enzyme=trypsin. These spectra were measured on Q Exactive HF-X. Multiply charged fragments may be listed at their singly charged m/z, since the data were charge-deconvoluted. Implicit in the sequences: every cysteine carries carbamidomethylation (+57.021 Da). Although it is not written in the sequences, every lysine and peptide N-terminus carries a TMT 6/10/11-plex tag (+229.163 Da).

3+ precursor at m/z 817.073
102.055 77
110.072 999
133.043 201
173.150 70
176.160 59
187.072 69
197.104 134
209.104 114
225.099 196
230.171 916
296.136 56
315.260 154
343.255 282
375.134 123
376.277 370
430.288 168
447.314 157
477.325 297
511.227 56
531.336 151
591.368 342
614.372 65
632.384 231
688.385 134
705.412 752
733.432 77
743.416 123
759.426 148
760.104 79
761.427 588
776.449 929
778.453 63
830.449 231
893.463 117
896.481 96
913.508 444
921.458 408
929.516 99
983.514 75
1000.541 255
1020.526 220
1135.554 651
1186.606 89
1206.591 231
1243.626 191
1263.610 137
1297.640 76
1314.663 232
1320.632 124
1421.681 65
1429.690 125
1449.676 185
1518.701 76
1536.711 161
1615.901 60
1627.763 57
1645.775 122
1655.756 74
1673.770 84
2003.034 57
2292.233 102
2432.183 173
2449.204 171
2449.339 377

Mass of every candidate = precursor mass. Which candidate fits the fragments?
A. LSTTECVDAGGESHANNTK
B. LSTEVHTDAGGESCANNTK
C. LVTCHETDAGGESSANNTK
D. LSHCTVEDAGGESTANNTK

The answer is A. b and y ions that find a matching peak: 25 for A, 10 for B, 7 for C and 8 for D.

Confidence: 99%
Fragment annotation:
* 102.055 = imm(E)
* 110.072 = imm(H)
* 133.043 = imm(C(cam))
* 187.072 = int DA
* 197.104 = int SH-CO
* 209.104 = int HA
* 225.099 = int SH
* 230.171 = tag ion
* 296.136 = int SHA
* 315.260 = a1+
* 343.255 = b1+
* 375.134 = int CVD
* 376.277 = y1+
* 430.288 = b2+
* 477.325 = y2+
* 531.336 = b3+
* 591.368 = y3+
* 614.372 = b4-H2O+
* 632.384 = b4+
* 688.385 = y4-NH3+
* 705.412 = y4+
* 733.432 = a5+
* 743.416 = b5-H2O+
* 759.426 = y5-NH3+
* 761.427 = b5+
* 776.449 = y5+
* 893.463 = a6+
* 896.481 = y6-NH3+
* 913.508 = y6+
* 921.458 = b6+
* 983.514 = y7-NH3+
* 1000.541 = y7+
* 1020.526 = b7+
* 1135.554 = b8+
* 1186.606 = y9+
* 1206.591 = b9+
* 1243.626 = y10+
* 1263.610 = b10+
* 1297.640 = y11-NH3+
* 1314.663 = y11+
* 1320.632 = b11+
* 1421.681 = a12+
* 1429.690 = y12+
* 1449.676 = b12+
* 1518.701 = b13-H2O+
* 1536.711 = b13+
* 1645.775 = a14+
* 1655.756 = b14-H2O+
* 1673.770 = b14+
* 2449.204 = p+